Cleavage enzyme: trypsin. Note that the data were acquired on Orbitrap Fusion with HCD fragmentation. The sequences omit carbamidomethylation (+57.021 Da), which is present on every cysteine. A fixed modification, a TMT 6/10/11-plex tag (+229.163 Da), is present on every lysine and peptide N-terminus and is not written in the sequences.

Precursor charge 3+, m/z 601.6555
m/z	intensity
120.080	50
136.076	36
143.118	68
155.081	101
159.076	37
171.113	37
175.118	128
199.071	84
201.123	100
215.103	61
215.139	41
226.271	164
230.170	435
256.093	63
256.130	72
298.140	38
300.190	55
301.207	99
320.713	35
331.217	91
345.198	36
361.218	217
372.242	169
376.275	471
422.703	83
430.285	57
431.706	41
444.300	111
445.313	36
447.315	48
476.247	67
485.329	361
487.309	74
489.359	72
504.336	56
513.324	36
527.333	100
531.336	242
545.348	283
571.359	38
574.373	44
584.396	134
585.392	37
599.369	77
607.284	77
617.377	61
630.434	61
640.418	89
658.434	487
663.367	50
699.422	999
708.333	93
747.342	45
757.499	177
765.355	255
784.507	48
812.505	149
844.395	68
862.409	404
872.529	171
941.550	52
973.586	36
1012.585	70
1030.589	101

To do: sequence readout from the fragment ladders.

The neutral mass is 1801.945 Da for the 3+ precursor at m/z 601.6555.

From a start of water plus a proton (19.018), the y ions read from the C-terminal end:
y1 175.118: +156.100 = R
y3 361.218: +186.100 = maybe S + V; order not shown
y4 476.247: +115.029 = D
y5 607.284: +131.037 = M
y6 708.333: +101.049 = T
y7 765.355: +57.022 = G
y8 862.409: +97.054 = P
Final y -> MH+: 940.54 = a stretch that the mass alone does not identify

The b series is read from the N-terminus and starts from a proton (1.007):
b1 301.207: +300.200 = A with the terminal +229.16
b2 372.242: +71.035 = A
b3 485.329: +113.087 = L/I
b4 584.396: +99.067 = V
b5 699.422: +115.026 = D
b6 812.505: +113.083 = L/I
b7 941.550: +129.045 = E

Result: AALVDLEPGTMD[gap 186.100]R, incomplete where a mass is shown. Each L may be isoleucine.

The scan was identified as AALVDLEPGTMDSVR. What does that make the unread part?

SV accounts for the 186.100 gap (calc. 186.100).
The whole peptide comes to 1801.945 Da, against 1801.945 measured.

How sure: 99%
Identified fragments:
699.422	b5
230.170	intact tag
862.409	y8
485.329	b3
765.355	y7
361.218	y3
372.242	b2
812.505	b6
584.396	b4
175.118	y1
155.081	int(PG)
301.207	b1
708.333	y6
422.703	y8-H2O^2+
607.284	y5
256.130	int(PGT)
844.395	y8-H2O
476.247	y4
215.103	int(VD)
941.550	b7
784.507	a6
747.342	y7-H2O
431.706	y8^2+
159.076	int(GT)